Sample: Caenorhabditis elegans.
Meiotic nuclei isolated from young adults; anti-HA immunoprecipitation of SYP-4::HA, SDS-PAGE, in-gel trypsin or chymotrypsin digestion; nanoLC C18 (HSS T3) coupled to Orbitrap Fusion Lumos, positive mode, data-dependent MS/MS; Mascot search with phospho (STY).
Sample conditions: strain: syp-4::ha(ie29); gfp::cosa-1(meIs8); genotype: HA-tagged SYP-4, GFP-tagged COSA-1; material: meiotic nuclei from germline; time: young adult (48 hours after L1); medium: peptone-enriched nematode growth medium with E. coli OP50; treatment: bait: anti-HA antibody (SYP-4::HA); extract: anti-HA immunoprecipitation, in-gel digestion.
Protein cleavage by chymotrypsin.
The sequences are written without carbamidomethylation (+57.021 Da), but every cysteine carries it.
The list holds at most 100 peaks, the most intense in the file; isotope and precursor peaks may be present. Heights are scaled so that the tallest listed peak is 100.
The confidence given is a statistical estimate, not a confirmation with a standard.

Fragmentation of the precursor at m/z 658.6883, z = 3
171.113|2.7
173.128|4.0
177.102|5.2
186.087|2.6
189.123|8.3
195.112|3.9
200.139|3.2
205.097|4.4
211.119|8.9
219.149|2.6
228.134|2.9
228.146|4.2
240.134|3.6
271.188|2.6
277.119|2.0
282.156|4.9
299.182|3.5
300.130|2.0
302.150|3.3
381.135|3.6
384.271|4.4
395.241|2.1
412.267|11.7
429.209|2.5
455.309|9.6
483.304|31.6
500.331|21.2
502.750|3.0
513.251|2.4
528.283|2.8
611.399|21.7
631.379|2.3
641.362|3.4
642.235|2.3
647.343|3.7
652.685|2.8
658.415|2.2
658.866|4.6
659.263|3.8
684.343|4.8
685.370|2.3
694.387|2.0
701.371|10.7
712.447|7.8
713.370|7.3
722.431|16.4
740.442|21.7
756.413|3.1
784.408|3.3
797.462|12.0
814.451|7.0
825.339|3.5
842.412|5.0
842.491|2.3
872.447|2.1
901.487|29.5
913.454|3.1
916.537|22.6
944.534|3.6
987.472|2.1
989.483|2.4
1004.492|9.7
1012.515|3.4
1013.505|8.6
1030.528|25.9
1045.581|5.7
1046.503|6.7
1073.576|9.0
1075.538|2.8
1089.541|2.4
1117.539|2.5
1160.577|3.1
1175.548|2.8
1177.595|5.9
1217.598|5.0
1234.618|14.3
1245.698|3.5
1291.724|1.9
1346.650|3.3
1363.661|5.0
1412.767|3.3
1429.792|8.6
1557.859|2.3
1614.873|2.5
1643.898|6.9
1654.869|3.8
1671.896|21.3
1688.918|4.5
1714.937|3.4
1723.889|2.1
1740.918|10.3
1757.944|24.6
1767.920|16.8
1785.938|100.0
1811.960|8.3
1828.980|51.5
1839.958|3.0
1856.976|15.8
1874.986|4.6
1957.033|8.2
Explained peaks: 189.123 is y2 | 701.371 is y7 | 814.451 is y8 | 901.487 is y9 | 1030.528 is y10 | 1177.595 is y11 | 1234.618 is y12 | 1363.661 is y13 | 228.146 is b2 | 299.182 is b3 | 412.267 is b4 | 483.304 is b5 | 611.399 is b6 | 740.442 is b7 | 797.462 is b8 | 944.534 is b9 | 1073.576 is b10 | 1429.792 is b13 | 1557.859 is b14 | 1614.873 is b15 | 1671.896 is b16 | 1785.938 is b17 | 1856.976 is b18 | 171.113 is y2-H2O | 684.343 is y7-NH3 | 1012.515 is y10-H2O | 1013.505 is y10-NH3 | 1160.577 is y11-NH3 | 1217.598 is y12-NH3 | 211.119 is b2-NH3 | 282.156 is b3-NH3 | 395.241 is b4-NH3 | 722.431 is b7-H2O | 528.283 is b10-H2O(2+) | 1412.767 is b13-NH3 | 1654.869 is b16-NH3 | 1767.920 is b17-H2O | 1839.958 is b18-NH3 | 271.188 is a3 | 384.271 is a4 | 455.309 is a5 | 712.447 is a7 | 916.537 is a9 | 1045.581 is a10 | 1643.898 is a16 | 1757.944 is a17 | 1828.980 is a18 | 652.685 is p-H2O(3+) | 177.102 is GF-CO internal | 186.087 is QG internal | 200.139 is AK internal | 205.097 is GF internal | 277.119 is FE internal | 300.130 is GGNA internal
Possible sequences:
  ARAIAKEGFESIRQGGNAV, near certain
Matched intensity: 77% | Bond coverage: 17 of 18 | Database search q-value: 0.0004 | Protein: Chaperonin homolog Hsp-60, mitochondrial (hsp-60, P50140) | Position in protein: 111-129 | Protein's organism: Caenorhabditis elegans | Measured neutral mass: 1973.043 Da